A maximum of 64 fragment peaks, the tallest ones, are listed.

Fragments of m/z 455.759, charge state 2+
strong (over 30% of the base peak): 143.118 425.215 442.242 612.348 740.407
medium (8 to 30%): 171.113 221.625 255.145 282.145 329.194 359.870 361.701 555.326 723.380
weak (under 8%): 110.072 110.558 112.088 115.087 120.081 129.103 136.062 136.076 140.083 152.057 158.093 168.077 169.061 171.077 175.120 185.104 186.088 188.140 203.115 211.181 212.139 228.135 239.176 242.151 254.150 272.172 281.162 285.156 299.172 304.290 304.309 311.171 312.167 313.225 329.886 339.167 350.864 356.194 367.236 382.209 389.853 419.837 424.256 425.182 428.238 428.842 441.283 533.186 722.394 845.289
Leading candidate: GLQGLP(+15.99)GPR, good
PTMs: oxidation on P6
Monoisotopic mass: 909.5032 Da
Cleavages seen: 7 of 8
Interpreted peaks:
175.120: y1 +R
272.172: y2 +P
329.194: y3 +G
442.242: y4 +P(+15.99)
221.625: y4++
555.326: y5 +L
612.348: y6 +G
740.407: y7 +Q
171.113: b2 +GL
299.172: b3 +Q
356.194: b4 +G
158.093: y1-NH3
255.145: y2-NH3
312.167: y3-NH3
425.215: y4-NH3
723.380: y7-NH3
281.162: b3-H2O
282.145: b3-NH3
339.167: b4-NH3
143.118: a2
171.077: int P(+15.99)G
186.088: int QG
242.151: int LQ
112.088: imm. R-NH3

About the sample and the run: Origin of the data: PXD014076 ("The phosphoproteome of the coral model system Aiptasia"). Species sampled: Exaiptasia diaphana. Recorded for this sample: material: whole anemones; extract: TiO2 phosphopeptide enrichment after high pH fractionation. Cleaved with trypsin. Method used for fragmentation: HCD.